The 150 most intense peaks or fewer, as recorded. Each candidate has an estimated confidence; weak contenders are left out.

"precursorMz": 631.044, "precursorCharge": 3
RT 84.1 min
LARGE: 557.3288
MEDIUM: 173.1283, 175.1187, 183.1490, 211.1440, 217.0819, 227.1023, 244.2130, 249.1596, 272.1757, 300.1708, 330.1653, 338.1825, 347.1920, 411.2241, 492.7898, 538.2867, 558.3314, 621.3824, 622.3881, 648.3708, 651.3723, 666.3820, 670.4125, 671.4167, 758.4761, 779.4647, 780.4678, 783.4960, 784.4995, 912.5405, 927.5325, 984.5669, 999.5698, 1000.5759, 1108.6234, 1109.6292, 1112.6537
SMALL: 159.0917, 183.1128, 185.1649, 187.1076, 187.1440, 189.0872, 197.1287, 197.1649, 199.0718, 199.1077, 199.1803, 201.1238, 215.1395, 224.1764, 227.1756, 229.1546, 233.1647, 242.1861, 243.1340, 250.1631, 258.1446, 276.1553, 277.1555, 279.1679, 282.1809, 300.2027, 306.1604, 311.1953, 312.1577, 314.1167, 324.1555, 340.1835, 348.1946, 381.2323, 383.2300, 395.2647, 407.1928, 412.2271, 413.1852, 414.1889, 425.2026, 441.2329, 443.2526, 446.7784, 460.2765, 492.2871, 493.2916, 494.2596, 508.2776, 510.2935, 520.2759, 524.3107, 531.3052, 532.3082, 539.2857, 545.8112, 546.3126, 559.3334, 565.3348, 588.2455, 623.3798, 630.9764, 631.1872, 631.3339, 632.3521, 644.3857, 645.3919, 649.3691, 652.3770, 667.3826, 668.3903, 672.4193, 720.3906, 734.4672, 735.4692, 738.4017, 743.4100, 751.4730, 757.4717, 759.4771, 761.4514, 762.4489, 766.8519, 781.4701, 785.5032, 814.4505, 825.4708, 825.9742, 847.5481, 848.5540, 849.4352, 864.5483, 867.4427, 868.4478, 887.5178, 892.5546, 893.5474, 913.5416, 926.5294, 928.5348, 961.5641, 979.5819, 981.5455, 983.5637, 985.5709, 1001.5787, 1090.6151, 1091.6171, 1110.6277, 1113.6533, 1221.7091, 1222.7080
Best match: KIPPETIISEILPLAEK 0.99
Mods: none; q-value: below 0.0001; Residues the ladder does not order: K1-I2, P3-E5, E16-K17
What each peak is: int. IS-CO at 173.13; int. IS-H2O at 183.11; int. IP-CO at 183.15; int. TI-CO at 187.14; int. SE-CO at 189.09; int. TI-H2O at 197.13; int. SE-H2O at 199.07; int. PE-CO at 199.11; int. II-CO at 199.18; int. IS at 201.12; int. IP at 211.14; int. TI at 215.14; int. SE at 217.08; b2-H2O at 224.18; int. PE at 227.10; int. II at 227.18; b2 at 242.19; int. EI at 243.13; y2-H2O at 258.14; y2 at 276.16; y2 iso1 at 277.16; y5++ at 279.17; int. PLA at 282.18; int. PPE at 324.16; y3-NH3 at 330.17; y3 at 347.19; y3 iso1 at 348.19; b7-H2O++ at 381.23; int. LPLA at 395.26; int. PLAE at 411.22; int. PLAE iso1 at 412.23; int. PPET at 425.20; int. PETI at 441.23; y4-NH3 at 443.25; b8++ at 446.78; y4 at 460.28; int. PPETI at 538.29; int. PPETI iso1 at 539.29; b10-H2O++ at 545.81; b10-H2O++ iso1 at 546.31; y5 at 557.33; y5 iso1 at 558.33; y5 iso2 at 559.33; b5 at 565.33; b6-H2O at 648.37; b6-H2O iso1 at 649.37; int. PPETII at 651.37; int. PPETII iso1 at 652.38; b6 at 666.38; b6 iso1 at 667.38; b6 iso2 at 668.39; y6 at 670.41; y6 iso1 at 671.42; y6 iso2 at 672.42; a7 at 751.47; b7-H2O at 761.45; b7 at 779.46; b7 iso1 at 780.47; b7 iso2 at 781.47; y7 at 783.50; y7 iso1 at 784.50; y7 iso2 at 785.50; y15++ at 825.47; y15++ iso1 at 825.97; a8 at 864.55; b8 at 892.55; y8 at 912.54; y8 iso1 at 913.54; b9-H2O at 961.56; b9 at 979.58; y9 at 999.57; y9 iso1 at 1000.58; y9 iso2 at 1001.58; b10-H2O at 1090.62; b10-H2O iso1 at 1091.62; b10 at 1108.62; b10 iso1 at 1109.63; b10 iso2 at 1110.63; y10 at 1112.65; y10 iso1 at 1113.65; b11 at 1221.71; b11 iso1 at 1222.71

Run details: The sample material stems from Entamoeba histolytica HM-1:IMSS. The study asks which proteins bind the Rho small GTPase EhRacM, a negative regulator of macropinocytosis in Entamoeba histolytica. HA-tagged EhRacM and an empty HA vector (mock) were expressed in trophozoites, crosslinked, and immunoprecipitated with anti-HA. Three independent co-IP pairs were analysed by shotgun proteomics. The sample: strain: HM-1:IMSS; material: trophozoites; genotype: empty vector (pEhEx-HA mock); treatment: DSP crosslinking; medium: BIS medium; extract: anti-HA co-immunoprecipitation eluate. Protease: trypsin. Tandem mass spectra were obtained on Orbitrap Fusion Lumos.